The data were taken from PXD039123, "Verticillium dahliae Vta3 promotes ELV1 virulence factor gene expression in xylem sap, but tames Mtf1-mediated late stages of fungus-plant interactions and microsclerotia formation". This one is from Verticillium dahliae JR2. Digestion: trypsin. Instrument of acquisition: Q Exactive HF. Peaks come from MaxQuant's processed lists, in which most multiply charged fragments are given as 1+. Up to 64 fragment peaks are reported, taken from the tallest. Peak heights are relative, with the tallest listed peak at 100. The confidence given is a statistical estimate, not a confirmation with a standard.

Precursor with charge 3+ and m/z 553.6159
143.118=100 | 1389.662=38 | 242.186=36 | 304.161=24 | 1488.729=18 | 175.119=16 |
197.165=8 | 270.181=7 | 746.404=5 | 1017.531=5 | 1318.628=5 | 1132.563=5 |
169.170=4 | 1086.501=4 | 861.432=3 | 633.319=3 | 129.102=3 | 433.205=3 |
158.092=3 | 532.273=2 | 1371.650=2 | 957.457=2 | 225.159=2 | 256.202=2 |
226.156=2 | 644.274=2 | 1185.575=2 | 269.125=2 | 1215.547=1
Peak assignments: 175.119 (y(1)), 304.161 (y(2)), 433.205 (y(3)), 532.273 (y(4)), 633.319 (y(5)), 746.404 (y(6)), 861.432 (y(7)), 1017.531 (y(8)), 1132.563 (y(9)), 1318.628 (y(11)), 1389.662 (y(12)), 1488.729 (y(13)), 270.181 (b(2)), 158.092 (y(1)-NH3), 1371.650 (y(12)-H2O), 143.118 (a(1)), 242.186 (a(2))
Putative IDs:
1) (cam)-IVAGEDRDLTVEER (0.85)
PTMs: carbamidomethylation on the N-terminus
Theoretical neutral mass: 1657.8271 Da
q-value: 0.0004
From protein: 14-3-3 domain-containing protein (BJF96_g4740, A0A444S428)
Location: 28-41